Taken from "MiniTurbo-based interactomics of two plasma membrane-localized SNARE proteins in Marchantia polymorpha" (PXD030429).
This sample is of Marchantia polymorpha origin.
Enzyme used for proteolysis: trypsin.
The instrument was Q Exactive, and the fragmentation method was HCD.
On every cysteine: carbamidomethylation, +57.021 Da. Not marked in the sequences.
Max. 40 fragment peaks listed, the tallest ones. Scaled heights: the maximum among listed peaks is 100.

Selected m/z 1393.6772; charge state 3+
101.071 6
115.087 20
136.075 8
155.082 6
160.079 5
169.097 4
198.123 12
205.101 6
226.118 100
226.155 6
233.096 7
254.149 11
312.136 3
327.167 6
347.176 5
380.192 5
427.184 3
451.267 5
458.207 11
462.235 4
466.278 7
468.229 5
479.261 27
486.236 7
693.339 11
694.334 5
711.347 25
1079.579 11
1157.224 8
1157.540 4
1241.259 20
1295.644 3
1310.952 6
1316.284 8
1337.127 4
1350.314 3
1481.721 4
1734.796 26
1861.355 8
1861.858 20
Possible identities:
* MTPQPGVPAEEAGAAVAAESSTGTWTTVWTDGLTNLDRYK (prob. 60%)
* none of these (prob. 40%)
Annotated peaks:
101.071 6 Q immonium
115.087 20 unknown
136.075 8 Y immonium
155.082 6 unknown
160.079 5 unknown
169.097 4 unknown
198.123 12 unknown
205.101 6 a2
226.118 100 unknown
226.155 6 unknown
233.096 7 b2
254.149 11 internal PGV
312.136 3 b3-18
327.167 6 internal TPQ
347.176 5 unknown
380.192 5 internal PQPG
427.184 3 internal PAEE
451.267 5 unknown
458.207 11 b4
462.235 4 unknown
466.278 7 y3
468.229 5 unknown
479.261 27 internal PQPGV
486.236 7 unknown
693.339 11 b7-18
694.334 5 b7-17
711.347 25 b7
1079.579 11 y9
1157.224 8 unknown
1157.540 4 unknown
1241.259 20 unknown
1295.644 3 y11
1310.952 6 unknown
1316.284 8 unknown
1337.127 4 y24^2
1350.314 3 unknown
1481.721 4 y12
1734.796 26 unknown
1861.355 8 unknown
1861.858 20 unknown